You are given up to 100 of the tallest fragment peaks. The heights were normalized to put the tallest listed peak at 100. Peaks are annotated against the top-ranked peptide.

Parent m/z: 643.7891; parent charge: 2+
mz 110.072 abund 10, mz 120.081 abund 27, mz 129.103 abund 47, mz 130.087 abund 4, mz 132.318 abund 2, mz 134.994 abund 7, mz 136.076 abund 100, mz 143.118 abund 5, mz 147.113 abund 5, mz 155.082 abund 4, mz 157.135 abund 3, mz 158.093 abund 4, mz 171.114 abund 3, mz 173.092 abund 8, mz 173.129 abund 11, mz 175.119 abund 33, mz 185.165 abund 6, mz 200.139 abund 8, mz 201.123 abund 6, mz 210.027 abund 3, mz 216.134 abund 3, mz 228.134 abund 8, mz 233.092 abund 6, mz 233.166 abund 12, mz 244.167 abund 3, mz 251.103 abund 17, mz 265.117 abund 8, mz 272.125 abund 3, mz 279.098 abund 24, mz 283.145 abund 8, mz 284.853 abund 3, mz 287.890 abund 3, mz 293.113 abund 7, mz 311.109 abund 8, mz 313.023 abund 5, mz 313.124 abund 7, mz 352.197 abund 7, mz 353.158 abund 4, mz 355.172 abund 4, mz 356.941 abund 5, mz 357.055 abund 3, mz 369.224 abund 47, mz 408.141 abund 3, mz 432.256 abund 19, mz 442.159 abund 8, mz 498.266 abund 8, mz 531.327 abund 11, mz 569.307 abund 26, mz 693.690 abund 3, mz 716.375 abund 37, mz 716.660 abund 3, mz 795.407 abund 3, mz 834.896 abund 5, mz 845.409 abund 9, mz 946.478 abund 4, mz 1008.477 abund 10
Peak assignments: 175.119 y1, 369.224 y3, 498.266 y4, 569.307 y5, 716.375 y6, 845.409 y7, 1008.477 y8, 279.098 b2, 442.159 b3, 158.093 y1-NH3, 352.197 y3-NH3, 251.103 a2, 265.117 internal-YE-CO, 293.113 internal-YE, 408.141 internal-DYE, 120.081 imm F, 136.076 imm Y
Best match: YDYEFAEPPR, confident
Modifications: none; Formula: C60H79N13O19; Calculated monoisotopic mass: 1285.5615 Da; Precursor mass error: +1.7 ppm; Cleavages seen: 7 of 9; Protein match: Amine oxidase domain-containing protein (BRADI_3g20677v3, A0A0Q3I6A4); Species: Brachypodium distachyon; Measured neutral mass: 1285.564 Da; Order not shown by the fragments: Y1-D2

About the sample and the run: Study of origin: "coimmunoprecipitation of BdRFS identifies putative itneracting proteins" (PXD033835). Taxonomy: Brachypodium distachyon. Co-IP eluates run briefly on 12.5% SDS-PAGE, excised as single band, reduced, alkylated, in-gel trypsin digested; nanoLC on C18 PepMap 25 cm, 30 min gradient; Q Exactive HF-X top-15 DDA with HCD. Experimental condition: material: leaf; health: healthy; extract: co-immunoprecipitation eluate, in-gel trypsin digest. Proteins were digested with trypsin. Where isotope peaks gave a fragment's charge, it was converted to its singly charged m/z.